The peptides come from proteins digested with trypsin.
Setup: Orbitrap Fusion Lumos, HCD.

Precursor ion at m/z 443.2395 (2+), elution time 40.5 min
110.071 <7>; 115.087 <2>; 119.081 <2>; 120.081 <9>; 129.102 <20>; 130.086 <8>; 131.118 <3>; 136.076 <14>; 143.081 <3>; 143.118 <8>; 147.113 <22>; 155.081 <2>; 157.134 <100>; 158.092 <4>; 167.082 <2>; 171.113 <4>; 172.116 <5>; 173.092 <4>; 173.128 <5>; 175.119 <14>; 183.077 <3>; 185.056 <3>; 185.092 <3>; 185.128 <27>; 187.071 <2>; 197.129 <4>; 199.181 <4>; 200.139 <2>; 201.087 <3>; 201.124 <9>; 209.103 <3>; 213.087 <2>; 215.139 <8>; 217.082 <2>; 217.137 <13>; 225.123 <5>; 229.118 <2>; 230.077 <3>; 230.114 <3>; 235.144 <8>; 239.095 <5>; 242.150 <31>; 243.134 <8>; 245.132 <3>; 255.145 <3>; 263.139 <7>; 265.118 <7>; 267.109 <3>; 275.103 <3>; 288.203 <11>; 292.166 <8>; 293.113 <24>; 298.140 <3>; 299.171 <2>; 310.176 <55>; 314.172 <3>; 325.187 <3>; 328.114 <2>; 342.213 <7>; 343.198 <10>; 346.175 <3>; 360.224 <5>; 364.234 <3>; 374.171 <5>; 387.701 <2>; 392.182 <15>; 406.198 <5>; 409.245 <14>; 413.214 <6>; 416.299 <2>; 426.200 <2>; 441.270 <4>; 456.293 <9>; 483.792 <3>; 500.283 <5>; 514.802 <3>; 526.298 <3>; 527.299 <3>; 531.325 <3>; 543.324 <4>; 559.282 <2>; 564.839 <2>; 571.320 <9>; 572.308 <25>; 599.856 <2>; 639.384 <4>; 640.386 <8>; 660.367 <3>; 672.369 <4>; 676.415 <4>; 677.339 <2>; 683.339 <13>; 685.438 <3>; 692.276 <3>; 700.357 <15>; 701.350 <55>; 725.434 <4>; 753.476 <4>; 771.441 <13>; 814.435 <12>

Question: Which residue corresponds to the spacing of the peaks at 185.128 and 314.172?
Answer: A residue mass of 129.043, that of glutamate (E), matches the observed gap of 129.044.

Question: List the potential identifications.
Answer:
- ALEYVYK (0.99)

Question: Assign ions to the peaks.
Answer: 129.102 -> y(1)-H2O, 130.086 -> y(1)-NH3, 136.076 -> imm Y, 147.113 -> y(1), 157.134 -> a(2), 185.128 -> b(2), 215.139 -> int. LE-CO, 225.123 -> int. LE-H2O, 235.144 -> int. YV-CO, 243.134 -> int. LE, 263.139 -> int. YV, 265.118 -> int. EY-CO, 275.103 -> int. EY-H2O, 292.166 -> y(2)-H2O, 293.113 -> int. EY, 310.176 -> y(2), 314.172 -> b(3), 374.171 -> int. EYV-H2O, 392.182 -> int. EYV, 406.198 -> int. LEY, 409.245 -> y(3), 426.200 -> int. YVY, 572.308 -> y(4), 683.339 -> y(5)-H2O, 701.350 -> y(5), 814.435 -> y(6)

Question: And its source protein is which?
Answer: Biogenesis of lysosome-related organelles complex 1 subunit 1 (Bloc1s1, O55102), residues 111 to 117.

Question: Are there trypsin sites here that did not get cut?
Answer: None present.